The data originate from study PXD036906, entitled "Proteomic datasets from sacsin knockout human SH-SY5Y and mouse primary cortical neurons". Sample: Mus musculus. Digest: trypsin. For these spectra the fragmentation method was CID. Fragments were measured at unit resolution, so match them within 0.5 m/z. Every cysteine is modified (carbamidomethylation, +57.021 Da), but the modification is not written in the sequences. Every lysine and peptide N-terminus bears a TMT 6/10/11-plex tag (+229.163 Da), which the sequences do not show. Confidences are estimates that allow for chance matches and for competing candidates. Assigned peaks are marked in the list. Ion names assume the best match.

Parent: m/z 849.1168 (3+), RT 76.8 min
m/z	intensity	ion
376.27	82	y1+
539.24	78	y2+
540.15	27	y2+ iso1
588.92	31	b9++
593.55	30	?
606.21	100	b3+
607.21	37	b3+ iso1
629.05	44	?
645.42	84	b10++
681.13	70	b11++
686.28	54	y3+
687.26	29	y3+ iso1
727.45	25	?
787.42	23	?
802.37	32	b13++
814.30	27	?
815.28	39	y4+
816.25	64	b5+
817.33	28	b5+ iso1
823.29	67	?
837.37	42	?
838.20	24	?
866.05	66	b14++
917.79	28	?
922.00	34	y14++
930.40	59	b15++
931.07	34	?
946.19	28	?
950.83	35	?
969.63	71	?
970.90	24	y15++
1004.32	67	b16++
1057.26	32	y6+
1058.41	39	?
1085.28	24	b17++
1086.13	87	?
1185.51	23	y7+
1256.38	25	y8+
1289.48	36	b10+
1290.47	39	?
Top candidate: YNVPISSADIAQNQEFYK
P(correct): 99%
Mods: only the fixed ones; Elemental formula: C110[13C]8H179N25[15N]2O35; Observed mass: 2544.329 Da